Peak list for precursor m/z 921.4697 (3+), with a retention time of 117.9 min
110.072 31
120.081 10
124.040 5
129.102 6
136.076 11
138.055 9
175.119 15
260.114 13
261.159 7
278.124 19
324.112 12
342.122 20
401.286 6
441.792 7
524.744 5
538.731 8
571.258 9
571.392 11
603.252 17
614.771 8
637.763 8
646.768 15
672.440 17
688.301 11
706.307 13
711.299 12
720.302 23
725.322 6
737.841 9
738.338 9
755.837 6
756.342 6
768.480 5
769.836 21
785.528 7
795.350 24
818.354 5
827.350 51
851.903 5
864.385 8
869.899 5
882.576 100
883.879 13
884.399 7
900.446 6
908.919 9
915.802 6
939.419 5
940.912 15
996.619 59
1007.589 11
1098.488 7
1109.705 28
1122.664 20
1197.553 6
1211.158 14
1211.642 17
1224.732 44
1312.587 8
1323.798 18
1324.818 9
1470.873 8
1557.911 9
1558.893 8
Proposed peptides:
1. GM[Oxidation]HPNKEEHESFVDINPLTGIILR - high, 99%
Modifications: oxidation on M2 | Chemical formula: C121H192N34O38S | Cleavages seen: 14 of 23 | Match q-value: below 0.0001 | Precursor neutral mass: 2761.387 Da
Peak identities: imm. H (110.072), imm. F (120.081), y1 (175.119), b3-CH4SO (278.124), b3-H2O (324.112), b3 (342.122), y3 (401.286), y8++ (441.792), b9++ (538.731), y5 (571.392), b10++ (603.252), b11-H2O++ (637.763), b11++ (646.768), y6 (672.440), b12-H2O++ (711.299), b12++ (720.302), b13++ (769.836), y7 (785.528), b14-H2O++ (818.354), b14++ (827.350), y8 (882.576), parent-NH3+++ (915.802), b16++ (940.912), y9 (996.619), y10 (1109.705), y11 (1224.732), y12 (1323.798), y13 (1470.873), y14 (1557.911)

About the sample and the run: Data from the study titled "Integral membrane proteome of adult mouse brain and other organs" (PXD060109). Sample origin: Mus musculus. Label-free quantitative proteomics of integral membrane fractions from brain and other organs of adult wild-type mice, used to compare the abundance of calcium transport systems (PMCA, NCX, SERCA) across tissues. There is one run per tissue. Sample conditions: genotype: wild type; material: lung; extract: integral membrane fraction (carbonate-extracted); time: adult. The digest was prepared with trypsin.